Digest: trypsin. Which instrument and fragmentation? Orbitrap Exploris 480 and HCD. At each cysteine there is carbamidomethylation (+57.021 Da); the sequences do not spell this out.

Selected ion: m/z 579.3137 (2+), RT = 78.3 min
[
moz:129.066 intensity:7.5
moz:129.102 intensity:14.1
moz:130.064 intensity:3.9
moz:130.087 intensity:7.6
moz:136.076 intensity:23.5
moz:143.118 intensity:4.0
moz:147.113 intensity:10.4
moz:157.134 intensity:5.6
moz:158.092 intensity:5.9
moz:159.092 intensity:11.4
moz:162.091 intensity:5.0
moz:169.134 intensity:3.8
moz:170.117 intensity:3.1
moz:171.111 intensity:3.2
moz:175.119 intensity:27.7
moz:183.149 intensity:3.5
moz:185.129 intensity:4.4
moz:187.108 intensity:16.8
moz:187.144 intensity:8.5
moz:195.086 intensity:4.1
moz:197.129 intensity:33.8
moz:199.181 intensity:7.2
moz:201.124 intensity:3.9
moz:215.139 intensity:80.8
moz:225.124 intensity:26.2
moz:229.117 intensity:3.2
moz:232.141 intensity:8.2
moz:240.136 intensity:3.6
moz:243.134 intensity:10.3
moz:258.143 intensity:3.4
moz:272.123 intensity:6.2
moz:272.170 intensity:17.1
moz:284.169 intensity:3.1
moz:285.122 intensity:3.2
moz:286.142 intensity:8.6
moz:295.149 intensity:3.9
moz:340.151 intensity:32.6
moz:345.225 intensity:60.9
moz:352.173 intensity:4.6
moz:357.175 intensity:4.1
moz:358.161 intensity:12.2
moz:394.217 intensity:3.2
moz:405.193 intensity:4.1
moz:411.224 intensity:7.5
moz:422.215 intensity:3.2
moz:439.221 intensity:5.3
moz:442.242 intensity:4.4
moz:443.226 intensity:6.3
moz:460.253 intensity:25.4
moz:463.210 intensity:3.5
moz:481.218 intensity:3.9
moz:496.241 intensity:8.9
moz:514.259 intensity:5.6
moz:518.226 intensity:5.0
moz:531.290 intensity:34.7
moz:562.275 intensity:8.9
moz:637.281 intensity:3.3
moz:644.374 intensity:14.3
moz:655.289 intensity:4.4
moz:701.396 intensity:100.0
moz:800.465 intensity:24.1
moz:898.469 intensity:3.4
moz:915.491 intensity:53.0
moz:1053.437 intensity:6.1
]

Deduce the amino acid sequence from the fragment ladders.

The neutral mass calculated from the precursor m/z 579.3137 and charge 2+ is 1156.613 Da.

Reading the y ions from the C-terminus, with water plus a proton (19.018) as the start:
y1 175.119: +156.101 = R
y3 345.225: +170.106 = a gap that could be A + V, or G + L/I
y4 460.253: +115.028 = a gap consistent with D
y5 531.290: +71.037 = A
y6 644.374: +113.084 = L/I
y7 701.396: +57.022 = G
y8 800.465: +99.069 = V
y9 915.491: +115.026 = D
Final y -> MH+: 242.13 = a gap that could be E + L/I, or K + N

Here is the b series, read from the N-terminus and starting from a proton (1.007):
b2 243.134: +242.127 = a gap that could be E + L/I, or K + N
b3 358.161: +115.027 = D

Together the steps give [gap 242.127]DVGLA[gap 115.028][gap 170.106]R, with each open stretch written as its mass. Each L may be isoleucine.

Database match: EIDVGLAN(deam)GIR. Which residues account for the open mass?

EI accounts for the 242.127 gap (calc. 242.127).
N(deam) accounts for the 115.028 gap (calc. 115.027).
GI accounts for the 170.106 gap (calc. 170.106).
Calculated mass 1156.609 Da; observed 1156.613 Da.

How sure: confident
Interpreted peaks: 143.118 (internal GL-CO), 157.134 (internal LA-CO), 158.092 (y1-NH3), 171.111 (internal GL), 175.119 (y1), 185.129 (internal LA), 201.124 (internal ID-CO), 215.139 (a2), 225.124 (b2-H2O), 229.117 (internal ID), 243.134 (b2), 272.123 (internal DVG), 286.142 (internal N(deam)GI), 340.151 (b3-H2O), 345.225 (y3), 357.175 (internal GLAN(deam)), 358.161 (b3), 439.221 (b4-H2O), 442.242 (y4-H2O), 443.226 (y4-NH3), 460.253 (y4), 496.241 (b5-H2O), 531.290 (y5), 644.374 (y6), 701.396 (y7), 800.465 (y8), 898.469 (y9-NH3), 915.491 (y9)